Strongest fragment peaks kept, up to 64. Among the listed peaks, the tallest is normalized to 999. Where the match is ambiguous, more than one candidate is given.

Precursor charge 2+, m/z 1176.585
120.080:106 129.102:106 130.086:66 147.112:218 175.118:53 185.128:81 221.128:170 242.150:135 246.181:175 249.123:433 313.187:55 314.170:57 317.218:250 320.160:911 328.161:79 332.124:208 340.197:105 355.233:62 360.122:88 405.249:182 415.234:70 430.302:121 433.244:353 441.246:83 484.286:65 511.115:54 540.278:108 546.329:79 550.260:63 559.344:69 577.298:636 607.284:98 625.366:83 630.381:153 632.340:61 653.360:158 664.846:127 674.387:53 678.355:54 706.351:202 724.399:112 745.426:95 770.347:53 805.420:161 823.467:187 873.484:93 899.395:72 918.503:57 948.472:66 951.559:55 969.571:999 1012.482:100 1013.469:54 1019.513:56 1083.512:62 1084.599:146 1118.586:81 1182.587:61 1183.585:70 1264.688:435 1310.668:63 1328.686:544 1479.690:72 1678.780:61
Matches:
#1 TFAIIQAQC(+47.98)PM(+15.99)DPNKAEIAVK 0.80
#2 TFAIIQAQC(+47.98)P(+15.99)MDPNKAEIAVK 0.05
Peak annotations under the best match:
147.112  y1
246.181  y2
317.218  y3
430.302  y4
559.344  y5
630.381  y6
969.571  y9
1084.599  y10
1328.686  y12
664.846  y12++
1479.690  y13
1678.780  y15
249.123  b2
320.160  b3
433.244  b4
546.329  b5
674.387  b6
745.426  b7
873.484  b8
129.102  y1-H2O
130.086  y1-NH3
951.559  y9-H2O
1264.688  y12-CH4SO
1310.668  y12-H2O
415.234  b4-H2O
221.128  a2
405.249  a4
185.128  internal AI
242.150  internal IQ
313.187  internal IQA
314.170  internal AEI
328.161  internal QAQ
340.197  internal PNK
355.233  internal IIQ
360.122  internal PM(+15.99)D
441.246  internal IQAQ
511.115  internal C(+47.98)PM(+15.99)D
540.278  internal PNKAE
653.360  internal PNKAEI
120.080  immonium F

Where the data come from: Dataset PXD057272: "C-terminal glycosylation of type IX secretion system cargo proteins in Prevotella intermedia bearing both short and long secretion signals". Sample species: Prevotella intermedia ATCC 25611 = DSM 20706. Recorded for this sample: strain: ATCC 25611; medium: brain-heart infusion and tryptic soy broth with hemin, vitamin K and cysteine; time: 24 h growth. Protein cleavage by trypsin. The data come from Orbitrap Fusion Lumos.